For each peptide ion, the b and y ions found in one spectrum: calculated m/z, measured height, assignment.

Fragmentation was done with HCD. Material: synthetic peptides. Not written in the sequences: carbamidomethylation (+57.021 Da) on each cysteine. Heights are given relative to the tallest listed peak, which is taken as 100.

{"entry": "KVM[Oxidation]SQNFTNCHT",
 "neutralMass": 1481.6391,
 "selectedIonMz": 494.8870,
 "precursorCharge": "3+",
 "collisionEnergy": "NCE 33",
 "peaks": [[120.066, 19, "y1"], [129.066, 5, "y2^2"], [228.171, 10, "b2"], [231.623, 1, "b4^2"], [257.124, 71, "y2"], [266.103, 4, "y4^2"], [295.652, 5, "b5^2"], [316.626, 8, "y5^2"], [352.673, 15, "b6^2"], [375.206, 43, "b3"], [390.161, 6, "y6^2"], [417.155, 36, "y3"], [426.208, 15, "b7^2"], [462.238, 13, "b4"], [476.731, 7, "b8^2"], [531.198, 78, "y4"], [590.297, 25, "b5"], [632.246, 100, "y5"], [704.340, 71, "b6"], [779.314, 14, "y6"], [851.408, 4, "b7"], [893.357, 7, "y7"]]}

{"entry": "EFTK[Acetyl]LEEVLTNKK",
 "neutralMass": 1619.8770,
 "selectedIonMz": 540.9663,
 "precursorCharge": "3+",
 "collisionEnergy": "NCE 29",
 "peaks": [[147.113, 5, "y1"], [245.653, 4, "y4^2"], [275.208, 5, "y2"], [277.118, 5, "b2"], [302.195, 16, "y5^2"], [351.729, 11, "y6^2"], [389.251, 9, "y3"], [416.250, 8, "y7^2"], [480.772, 27, "y8^2"], [490.298, 49, "y4"], [537.314, 84, "y9^2"], [548.271, 2, "b4"], [603.382, 57, "y5"], [622.366, 67, "y10^2"], [661.356, 3, "b5"], [672.890, 100, "y11^2"], [702.451, 22, "y6"], [746.424, 7, "y12^2"], [790.398, 2, "b6"], [831.493, 23, "y7"], [919.441, 3, "b7"], [960.536, 18, "y8"], [1073.620, 16, "y9"]]}

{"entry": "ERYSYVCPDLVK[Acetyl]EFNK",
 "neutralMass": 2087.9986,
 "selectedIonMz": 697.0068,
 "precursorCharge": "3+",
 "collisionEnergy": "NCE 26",
 "peaks": [[147.113, 5, "y1"], [261.156, 8, "y2"], [350.158, 2, "b5^2"], [354.190, 4, "y5^2"], [399.693, 10, "b6^2"], [403.724, 6, "y6^2"], [408.224, 9, "y3"], [460.266, 3, "y7^2"], [479.708, 11, "b7^2"], [536.246, 3, "b4"], [537.267, 14, "y4"], [566.306, 72, "y9^2"], [585.748, 6, "b9^2"], [642.290, 7, "b10^2"], [646.321, 26, "y10^2"], [691.824, 1, "b11^2"], [699.310, 34, "b5"], [707.372, 56, "y5"], [776.877, 3, "b12^2"], [798.378, 100, "b6"], [806.441, 43, "y6"], [841.398, 1, "b13^2"], [919.525, 21, "y7"], [958.409, 62, "b7"], [1034.552, 13, "y8"], [1131.604, 98, "y9"], [1170.488, 22, "b9"], [1283.573, 10, "b10"], [1291.635, 7, "y10"], [1382.641, 5, "b11"]]}

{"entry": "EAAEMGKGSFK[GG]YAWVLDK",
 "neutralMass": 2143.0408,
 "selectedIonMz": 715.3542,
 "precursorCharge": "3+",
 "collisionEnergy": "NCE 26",
 "peaks": [[147.113, 17, "y1"], [201.087, 52, "b2"], [262.140, 19, "y2"], [272.124, 13, "b3"], [375.224, 23, "y3"], [401.167, 11, "b4"], [447.740, 3, "y7^2"], [474.292, 18, "y4"], [568.809, 15, "y8^2"], [625.795, 3, "b11^2"], [642.343, 13, "y9^2"], [660.372, 34, "y5"], [707.327, 5, "b12^2"], [714.370, 7, "y11^2"], [731.409, 47, "y6"], [778.417, 28, "y12^2"], [806.928, 100, "y13^2"], [872.448, 99, "y14^2"], [894.472, 68, "y7"], [936.969, 56, "y15^2"], [972.488, 96, "y16^2"], [999.475, 5, "b17^2"], [1008.006, 14, "y17^2"], [1136.610, 8, "y8"], [1427.732, 7, "y11"]]}

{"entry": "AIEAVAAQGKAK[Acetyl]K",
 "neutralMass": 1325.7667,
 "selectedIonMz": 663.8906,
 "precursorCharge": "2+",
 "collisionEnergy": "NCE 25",
 "peaks": [[147.113, 16, "y1"], [185.128, 22, "b2"], [314.171, 25, "b3"], [317.218, 9, "y2"], [385.208, 54, "b4"], [388.255, 16, "y3"], [422.256, 3, "y8^2"], [471.790, 9, "y9^2"], [484.277, 36, "b5"], [507.309, 26, "y10^2"], [516.350, 5, "y4"], [555.314, 22, "b6"], [571.830, 65, "y11^2"], [573.372, 30, "y5"], [590.838, 5, "b12^2"], [626.351, 16, "b7"], [628.372, 6, "y12^2"], [701.430, 28, "y6"], [754.409, 7, "b8"], [772.468, 57, "y7"], [811.431, 5, "b9"], [843.505, 100, "y8"], [939.526, 5, "b10"], [942.573, 32, "y9"], [1010.563, 8, "b11"], [1013.610, 19, "y10"], [1142.653, 15, "y11"], [1180.668, 18, "b12"]]}